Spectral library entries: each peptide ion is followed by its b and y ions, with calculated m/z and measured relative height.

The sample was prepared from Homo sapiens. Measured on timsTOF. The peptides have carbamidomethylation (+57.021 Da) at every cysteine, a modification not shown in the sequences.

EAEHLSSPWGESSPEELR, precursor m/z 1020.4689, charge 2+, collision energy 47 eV
	467.188,100.0 = b4
	580.273,33.7 = b5
	754.337,29.7 = b7
	1003.469,5.7 = y9
	1037.469,62.8 = b9
	1286.601,28.6 = y11
	1460.665,21.1 = y13

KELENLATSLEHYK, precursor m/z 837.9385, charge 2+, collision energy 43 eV
	310.176,79.0 = y2
	371.229,56.0 = b3
	447.235,10.0 = y3
	500.271,12.0 = b4
	576.278,62.0 = y4
	614.314,64.0 = b5
	727.398,100.0 = b6
	776.394,75.0 = y6
	798.436,59.0 = b7
	877.441,23.0 = y7
	948.479,60.0 = y8
	1061.563,22.0 = y9
	1175.605,54.0 = y10
	1228.642,40.0 = b11
	1304.648,57.0 = y11
	1365.701,21.0 = b12

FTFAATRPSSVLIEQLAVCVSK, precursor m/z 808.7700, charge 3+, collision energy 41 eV
	493.244,37.6 = y4
	533.769,66.7 = b10++
	592.312,70.9 = y5
	663.349,62.4 = y6
	776.433,49.5 = y7
	795.415,70.9 = b7
	881.480,77.4 = b16++
	904.492,100.0 = y8
	979.541,44.1 = y18++
	1015.059,77.4 = y19++
	1033.535,53.8 = y9
	1066.532,12.9 = b10
	1088.593,69.9 = y20++
	1146.619,30.1 = y10
	1165.600,34.4 = b11
	1278.684,76.4 = b12

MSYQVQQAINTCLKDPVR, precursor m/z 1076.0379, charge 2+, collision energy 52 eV
	371.240,55.4 = y3
	382.143,100.0 = b3
	486.267,58.7 = y4
	510.202,42.4 = b4
	609.270,54.3 = b5
	727.446,46.7 = y6
	865.387,33.7 = b7
	1049.508,25.0 = b9
	1102.567,65.2 = y9
	1286.688,20.7 = y11

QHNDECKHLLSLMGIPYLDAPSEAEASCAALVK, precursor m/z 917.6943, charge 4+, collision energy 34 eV
	359.265,92.3 = y3
	430.302,69.2 = y4
	501.340,40.2 = y5
	661.370,43.6 = y6
	666.827,100.0 = y13++
	702.345,53.0 = y14++
	748.402,35.0 = y7
	759.859,17.9 = y15++
	784.268,37.6 = b6
	803.877,59.8 = b13++
	819.439,41.9 = y8
	888.930,68.4 = b15++
	937.456,57.3 = b16++
	948.482,59.0 = y9
	1019.519,42.7 = y10
	1133.043,68.4 = b19++
	1332.646,56.4 = y13

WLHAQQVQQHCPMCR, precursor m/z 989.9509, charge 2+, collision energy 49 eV
	437.230,42.4 = b3
	508.267,100.0 = b4
	563.243,40.6 = y4
	764.384,23.0 = b6
	991.511,44.8 = b8
	1471.635,25.5 = y11

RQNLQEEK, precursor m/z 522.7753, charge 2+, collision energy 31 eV
	276.155,59.7 = y2
	399.210,59.7 = b3
	512.294,72.1 = b4
	533.257,53.9 = y4
	640.353,100.0 = b5
	769.395,68.8 = b6
	888.442,17.5 = y7
	898.438,59.7 = b7

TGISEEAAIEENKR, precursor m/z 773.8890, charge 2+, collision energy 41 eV
	359.193,31.2 = b4
	417.257,68.1 = y3
	546.299,52.8 = y4
	617.278,79.9 = b6
	675.342,32.6 = y5
	688.315,75.7 = b7
	759.352,45.1 = b8
	788.426,46.5 = y6
	859.463,32.6 = y7
	930.500,43.8 = y8
	1001.479,59.0 = b10
	1059.543,100.0 = y9
	1188.585,34.0 = y10
	1275.618,88.9 = y11

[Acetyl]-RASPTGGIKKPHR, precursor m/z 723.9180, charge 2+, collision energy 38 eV
	409.231,100.0 = y3
	537.326,64.3 = y4
	669.331,62.5 = b7
	835.526,63.4 = y7
	892.548,43.8 = y8
	1038.605,45.5 = b10
	1177.680,80.4 = y11
	1248.717,34.8 = y12
	1272.717,22.3 = b12

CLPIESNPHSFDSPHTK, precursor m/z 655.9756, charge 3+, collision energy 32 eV
	274.122,42.5 = b2
	385.219,56.2 = y3
	482.272,58.9 = y4
	484.259,46.6 = b4
	569.304,39.0 = y5
	576.775,48.6 = y10++
	613.301,34.9 = b5
	633.797,62.3 = y11++
	677.313,45.2 = y12++
	684.331,70.6 = y6
	741.834,65.8 = y13++
	742.827,37.0 = b13++
	798.376,72.6 = y14++
	814.376,31.5 = b7
	831.400,26.7 = y7
	846.902,100.0 = y15++
	910.407,39.0 = b16++
	918.432,32.2 = y8
	1055.490,56.2 = y9
	1152.543,8.2 = y10
	1353.618,21.9 = y12

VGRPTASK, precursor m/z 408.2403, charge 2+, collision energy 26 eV
	234.145,27.1 = y2
	313.198,30.7 = b3
	406.230,51.2 = y4
	503.282,25.9 = y5
	511.299,33.7 = b5
	582.336,100.0 = b6
	669.368,84.3 = b7
	716.405,85.0 = y7

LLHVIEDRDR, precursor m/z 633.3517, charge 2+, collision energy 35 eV
	364.234,100.0 = b3
	446.247,50.8 = y3
	463.303,84.9 = b4
	561.274,26.5 = y4
	576.387,50.0 = b5
	690.317,25.0 = y5
	705.429,27.3 = b6
	803.401,21.2 = y6
	902.469,75.0 = y7
	1091.584,59.9 = b9